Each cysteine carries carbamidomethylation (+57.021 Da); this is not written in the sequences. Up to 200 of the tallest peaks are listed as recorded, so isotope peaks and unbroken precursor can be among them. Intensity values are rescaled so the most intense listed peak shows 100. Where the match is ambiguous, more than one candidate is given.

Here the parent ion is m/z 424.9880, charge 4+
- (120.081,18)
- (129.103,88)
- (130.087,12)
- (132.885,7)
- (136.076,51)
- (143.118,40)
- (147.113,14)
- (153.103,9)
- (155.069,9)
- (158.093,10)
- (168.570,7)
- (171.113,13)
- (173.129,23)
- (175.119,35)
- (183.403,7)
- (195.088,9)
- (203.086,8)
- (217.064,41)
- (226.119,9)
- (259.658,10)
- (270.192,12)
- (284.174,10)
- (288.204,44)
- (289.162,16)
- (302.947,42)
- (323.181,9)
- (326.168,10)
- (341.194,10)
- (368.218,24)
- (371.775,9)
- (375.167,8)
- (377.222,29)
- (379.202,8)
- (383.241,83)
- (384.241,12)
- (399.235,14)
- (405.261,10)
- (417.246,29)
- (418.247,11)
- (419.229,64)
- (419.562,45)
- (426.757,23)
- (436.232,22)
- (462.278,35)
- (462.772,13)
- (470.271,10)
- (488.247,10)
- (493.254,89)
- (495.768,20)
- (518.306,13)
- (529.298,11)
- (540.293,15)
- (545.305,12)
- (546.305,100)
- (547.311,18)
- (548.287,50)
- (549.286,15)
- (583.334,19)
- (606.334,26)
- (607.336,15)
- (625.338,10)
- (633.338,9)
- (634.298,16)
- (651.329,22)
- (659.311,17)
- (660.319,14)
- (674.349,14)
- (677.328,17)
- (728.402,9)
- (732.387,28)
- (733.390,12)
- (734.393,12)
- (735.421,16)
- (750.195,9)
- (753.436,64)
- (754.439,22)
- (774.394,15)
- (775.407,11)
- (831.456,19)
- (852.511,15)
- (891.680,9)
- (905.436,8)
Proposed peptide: [Acetyl]-ALRYPMAVGLNKGHK
Assignment confidence: high
Theoretical neutral mass: 1695.9243 Da; Mass error: -0.8 ppm; Matched intensity: 36%; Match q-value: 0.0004; Protein: Large ribosomal subunit protein eL36 (RPL36, Q9Y3U8); Taxon: Homo sapiens; Stretches of unproven order: A1-R3, P5-M6, G9-L10, N11-K12
Peak assignments:
y_1+ 147.113
y_2+ 284.174
y_3+ 341.194
y_5+ 583.334
y_7+ 753.436
y_7++ 377.222
y_8+ 852.511
y_8++ 426.757
y_9++ 462.278
b_3+ 383.241
b_4+ 546.305
b_6+ 774.394
y_1-H2O+ 129.103
y_1-NH3+ 130.087
y_3-H2O+ 323.181
b_5-H2O+ 625.338
a_4+ 518.306
Y immonium 136.076
b_3+ 13C 384.241
b_4+ 13C 547.311
y_7+ 13C 754.439

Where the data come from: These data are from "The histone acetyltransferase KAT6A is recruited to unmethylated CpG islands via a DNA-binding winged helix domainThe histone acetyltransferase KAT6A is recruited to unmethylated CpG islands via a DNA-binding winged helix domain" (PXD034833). Taxon: Homo sapiens. Affinity purification–mass spectrometry to identify interaction partners of the histone acetyltransferase KAT6A. FLAG-HA-tagged wild-type KAT6A, a winged helix WH1 KQ-AA DNA-binding mutant and a FLAG-HA-GFP control were stably expressed in HEK293 cells and immunoprecipitated, in biological triplicates. Conditions of this sample: strain: HEK293; material: cells; extract: FLAG immunoprecipitation. Proteins were subjected to digestion with trypsin. Instrument: Q Exactive HF; fragmentation: HCD.